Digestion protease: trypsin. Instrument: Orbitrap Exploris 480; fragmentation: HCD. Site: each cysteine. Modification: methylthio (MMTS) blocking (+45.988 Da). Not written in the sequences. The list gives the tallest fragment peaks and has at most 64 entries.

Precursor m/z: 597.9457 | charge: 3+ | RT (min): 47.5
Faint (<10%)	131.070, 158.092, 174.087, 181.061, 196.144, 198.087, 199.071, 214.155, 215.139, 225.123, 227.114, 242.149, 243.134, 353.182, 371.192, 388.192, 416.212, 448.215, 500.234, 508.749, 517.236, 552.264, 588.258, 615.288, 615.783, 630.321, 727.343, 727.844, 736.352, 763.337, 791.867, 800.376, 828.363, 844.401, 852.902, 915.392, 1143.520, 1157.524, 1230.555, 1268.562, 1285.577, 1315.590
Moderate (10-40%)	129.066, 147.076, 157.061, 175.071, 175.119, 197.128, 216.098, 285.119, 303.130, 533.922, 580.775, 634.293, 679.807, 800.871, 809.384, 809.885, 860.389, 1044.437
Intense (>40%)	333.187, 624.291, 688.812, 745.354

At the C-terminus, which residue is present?
Arginine [R].

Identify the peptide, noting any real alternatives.
SSQLESGSRPEWDSAR (near certain, 99%)

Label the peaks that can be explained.
y1 +R	175.119
y3 +SA	333.187
y4 +D	448.215
y5 +W	634.293
y6 +E	763.337
y7 +P	860.389
y8^2 +R	508.749
y9^2 +S	552.264
y10^2 +G	580.775
y11^2 +S	624.291
y12^2 +E	688.812
y13^2 +L	745.354
y14^2 +Q	809.384
y15^2 +S	852.902
b2 +SS	175.071
b3 +Q	303.130
b4 +L	416.212
y1-17	158.092
y4-17^2	216.098
y8-17^2	500.234
y10-17	1143.520
y11-17	1230.555
y11-18^2	615.288
y11-17^2	615.783
y12-18^2	679.807
y13-18^2	736.352
y14-18^2	800.376
y14-17^2	800.871
b2-18	157.061
b3-18	285.119
a2	147.076
internal-QL-28	214.155
internal-LE-28	215.139
internal-LE-18	225.123
internal-QL	242.149
internal-LE	243.134
internal-QLE-18	353.182
internal-QLE	371.192
internal-SGSR	388.192
y14^2 13C	809.885

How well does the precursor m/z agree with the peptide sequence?
The calculated value is m/z 597.9467, and the resulting error is -1.7 ppm.

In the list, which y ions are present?
y1, y3, y4, y5, y6, y7, y8, y9, y10, y11, y12, y13, y14 and y15.

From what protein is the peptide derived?
Zinc finger CCCH domain-containing protein 19 (Mp_4g08690, A0AAF6B7U4), residues 1142 to 1157; the same sequence is also encoded elsewhere (other genes: 1).

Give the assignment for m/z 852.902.
The peak at m/z 852.902 is y15^2: the last 15 residues (SQLESGSRPEWDSAR), charge 2+.